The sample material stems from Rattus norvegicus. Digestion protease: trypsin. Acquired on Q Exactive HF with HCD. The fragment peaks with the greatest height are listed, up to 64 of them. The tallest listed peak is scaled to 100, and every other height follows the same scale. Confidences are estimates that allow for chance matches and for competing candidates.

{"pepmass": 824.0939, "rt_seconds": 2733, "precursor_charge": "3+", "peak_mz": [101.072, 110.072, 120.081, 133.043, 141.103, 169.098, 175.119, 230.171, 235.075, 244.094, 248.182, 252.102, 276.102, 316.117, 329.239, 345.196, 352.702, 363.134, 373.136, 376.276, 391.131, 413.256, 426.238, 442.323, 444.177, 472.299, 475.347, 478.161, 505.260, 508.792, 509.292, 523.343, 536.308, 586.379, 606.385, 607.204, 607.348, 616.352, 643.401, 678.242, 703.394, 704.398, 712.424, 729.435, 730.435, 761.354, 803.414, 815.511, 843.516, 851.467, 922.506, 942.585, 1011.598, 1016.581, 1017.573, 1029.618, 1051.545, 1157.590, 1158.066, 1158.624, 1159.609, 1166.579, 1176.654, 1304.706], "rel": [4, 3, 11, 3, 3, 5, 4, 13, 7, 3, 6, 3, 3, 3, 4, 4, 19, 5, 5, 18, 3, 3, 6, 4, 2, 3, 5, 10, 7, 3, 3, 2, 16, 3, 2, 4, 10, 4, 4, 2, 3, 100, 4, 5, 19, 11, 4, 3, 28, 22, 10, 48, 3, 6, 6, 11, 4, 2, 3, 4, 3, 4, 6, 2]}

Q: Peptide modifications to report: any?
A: Yes. To be listed: a TMT 6/10/11-plex tag on the N-terminus, oxidation on M10, carbamidomethylation on C18 and a TMT 6/10/11-plex tag on K19.

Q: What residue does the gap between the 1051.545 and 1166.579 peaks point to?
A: Gap 115.034: aspartate (D), residue mass 115.027.

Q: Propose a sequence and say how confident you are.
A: [+229.1629]-VLGSGSLVSM[+15.9949]QDEAFPAC[+57.0215]K[+229.1629] (confidence 99%)

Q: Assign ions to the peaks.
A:
376.28	y1
536.31	y2
607.35	y3
704.40	y4
352.70	y4(2+)
851.47	y5
426.24	y5(2+)
922.51	y6
1051.55	y7
1166.58	y8
329.24	b1
442.32	b2
586.38	b4
643.40	b5
730.44	b6
843.52	b7
942.59	b8
1029.62	b9
1176.65	b10
1304.71	b11
712.42	b6-H2O
1011.60	b9-H2O
141.10	int PA-CO
169.10	int PA
235.08	int SM[+15.9949]
244.09	int QD
276.10	int M[+15.9949]Q
316.12	int DEA
363.13	int SM[+15.9949]Q
373.14	int QDE
391.13	int M[+15.9949]QD
444.18	int QDEA
478.16	int SM[+15.9949]QD
101.07	immonium Q
120.08	immonium F
133.04	immonium C(cam)
230.17	intact tag

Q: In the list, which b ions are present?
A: b1, b2, b4, b5, b6, b7, b8, b9, b10 and b11.

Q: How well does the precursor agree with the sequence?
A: m/z (calc) = 824.0956; error = -2.0 ppm.